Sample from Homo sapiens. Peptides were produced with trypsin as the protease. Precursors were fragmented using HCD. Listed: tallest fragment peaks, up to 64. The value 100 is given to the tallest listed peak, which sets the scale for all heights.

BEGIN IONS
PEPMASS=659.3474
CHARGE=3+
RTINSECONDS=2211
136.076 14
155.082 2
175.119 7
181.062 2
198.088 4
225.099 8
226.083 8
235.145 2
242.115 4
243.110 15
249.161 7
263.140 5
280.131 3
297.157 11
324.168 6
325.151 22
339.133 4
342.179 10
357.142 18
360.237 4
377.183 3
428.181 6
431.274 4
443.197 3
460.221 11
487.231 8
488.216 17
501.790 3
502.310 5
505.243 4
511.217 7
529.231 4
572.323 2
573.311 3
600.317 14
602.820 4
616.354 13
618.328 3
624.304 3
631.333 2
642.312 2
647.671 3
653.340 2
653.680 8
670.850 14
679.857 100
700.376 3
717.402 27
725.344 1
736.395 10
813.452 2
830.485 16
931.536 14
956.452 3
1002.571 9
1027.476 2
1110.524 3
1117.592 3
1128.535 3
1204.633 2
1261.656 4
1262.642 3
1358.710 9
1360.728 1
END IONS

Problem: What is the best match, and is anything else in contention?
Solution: QNVYIPGSN[Deamidated]ATLTNAAGKR [0.99]

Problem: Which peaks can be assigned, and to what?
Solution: y14++ 679.857 | y7 717.402 | b3-NH3 325.151 | internal PGSN[Deamidated] 357.142 | b4-NH3 488.216 | y8 830.485 | b2 243.110 | b5-H2O 600.317 | y9 931.536 | y14-H2O++ 670.850 | imm Y 136.076 | y6 616.354 | y15++ 736.395 | b3 342.179 | y14 1358.710 | y10 1002.571 | b2-NH3 226.083 | b4-H2O 487.231 | b2-H2O 225.099 | y1 175.119 | b3-H2O 324.168 | internal PGSN[Deamidated]A 428.181 | y5 502.310 | internal VY 263.140 | y4 431.274 | internal PGS 242.115 | y3 360.237 | b4 505.243 | y13 1261.656 | y12++ 602.820 | internal PGSN[Deamidated]AT 529.231 | y7-NH3 700.376 | b5 618.328 | y11 1117.592 | internal NVY 377.183 | b9-H2O 956.452 | b11-H2O 1128.535 | y10++ 501.790 | internal VY-CO 235.145 | precursor-H2O+++ 653.340 | y13++ 631.333 | y12 1204.633 | internal PG 155.082